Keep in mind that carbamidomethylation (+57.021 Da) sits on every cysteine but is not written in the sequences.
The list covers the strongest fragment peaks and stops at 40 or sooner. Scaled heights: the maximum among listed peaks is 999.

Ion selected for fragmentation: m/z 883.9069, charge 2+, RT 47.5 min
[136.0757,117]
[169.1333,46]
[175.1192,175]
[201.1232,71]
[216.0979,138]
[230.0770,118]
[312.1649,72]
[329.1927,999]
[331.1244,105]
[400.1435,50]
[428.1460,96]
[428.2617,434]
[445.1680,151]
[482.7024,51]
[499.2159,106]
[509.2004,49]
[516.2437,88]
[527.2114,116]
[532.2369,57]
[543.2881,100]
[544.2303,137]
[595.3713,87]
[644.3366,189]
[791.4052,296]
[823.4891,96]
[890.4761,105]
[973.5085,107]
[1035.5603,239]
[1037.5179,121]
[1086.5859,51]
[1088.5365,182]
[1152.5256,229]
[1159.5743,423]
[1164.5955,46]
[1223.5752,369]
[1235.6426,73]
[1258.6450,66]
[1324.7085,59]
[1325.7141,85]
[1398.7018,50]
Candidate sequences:
  TNDNVADM[Oxidation]VFTDVPGR (99%)
Elemental formula: C73H115N21O28S
Bonds covered: 13 of 15
Protein: CRP-like cAMP-activated global transcriptional regulator (FRAAL6556, Q0RBK5)
Species: Frankia alni
Fragment matches:
* 175.1192 = y1 +R
* 329.1927 = y3 +PG
* 428.2617 = y4 +V
* 543.2881 = y5 +D
* 644.3366 = y6 +T
* 791.4052 = y7 +F
* 890.4761 = y8 +V
* 1037.5179 = y9 +M[Oxidation]
* 1152.5256 = y10 +D
* 1223.5752 = y11 +A
* 216.0979 = b2 +TN
* 331.1244 = b3 +D
* 445.1680 = b4 +N
* 544.2303 = b5 +V
* 312.1649 = y3-NH3
* 973.5085 = y9-CH4SO
* 1088.5365 = y10-CH4SO
* 1159.5743 = y11-CH4SO
* 1258.6450 = y12-CH4SO
* 428.1460 = b4-NH3
* 527.2114 = b5-NH3
* 516.2437 = a5
* 230.0770 = int ND

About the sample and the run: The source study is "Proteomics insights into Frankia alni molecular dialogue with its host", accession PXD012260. Derived from Frankia alni ACN14a. Sample details: strain: ACN14a. Protease used: trypsin. Instrument = Q Exactive.